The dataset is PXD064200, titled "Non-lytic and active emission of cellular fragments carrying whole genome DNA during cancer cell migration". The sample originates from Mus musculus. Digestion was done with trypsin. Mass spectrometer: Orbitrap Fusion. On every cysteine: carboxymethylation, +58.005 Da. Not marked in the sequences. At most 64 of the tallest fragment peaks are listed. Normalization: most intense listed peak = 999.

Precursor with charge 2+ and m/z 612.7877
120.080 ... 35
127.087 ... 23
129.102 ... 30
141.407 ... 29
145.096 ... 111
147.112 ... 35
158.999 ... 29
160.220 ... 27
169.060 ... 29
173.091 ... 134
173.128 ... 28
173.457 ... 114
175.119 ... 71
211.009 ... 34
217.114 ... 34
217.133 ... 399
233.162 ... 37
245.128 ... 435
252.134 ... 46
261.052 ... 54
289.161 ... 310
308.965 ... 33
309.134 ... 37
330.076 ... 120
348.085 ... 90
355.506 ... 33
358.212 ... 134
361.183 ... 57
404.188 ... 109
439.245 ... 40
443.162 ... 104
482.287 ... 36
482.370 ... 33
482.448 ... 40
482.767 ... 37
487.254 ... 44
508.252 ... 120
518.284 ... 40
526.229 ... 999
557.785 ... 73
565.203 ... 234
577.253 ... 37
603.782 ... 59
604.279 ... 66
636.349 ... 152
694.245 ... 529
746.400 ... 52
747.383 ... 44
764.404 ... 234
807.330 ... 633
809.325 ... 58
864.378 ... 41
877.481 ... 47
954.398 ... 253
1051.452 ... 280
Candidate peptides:
  [+27.9949]-CASIQKFGER [weak, 45%]
  [+27.9949]-CASLQKFGER [weak, 45%]
Mass alone cannot separate the I and L versions.
Fragment ions (top candidate):
120.080 imm F
175.119 y1
261.052 b2
330.076 b3-H2O
348.085 b3
361.183 y3
439.245 y7^2+
443.162 b4-H2O
482.767 y8^2+
508.252 y4
518.284 y9^2+
603.782 parent-H2O^2+
604.279 parent-NH3^2+
636.349 y5
746.400 y6-H2O
747.383 y6-NH3
764.404 y6
864.378 b7
877.481 y7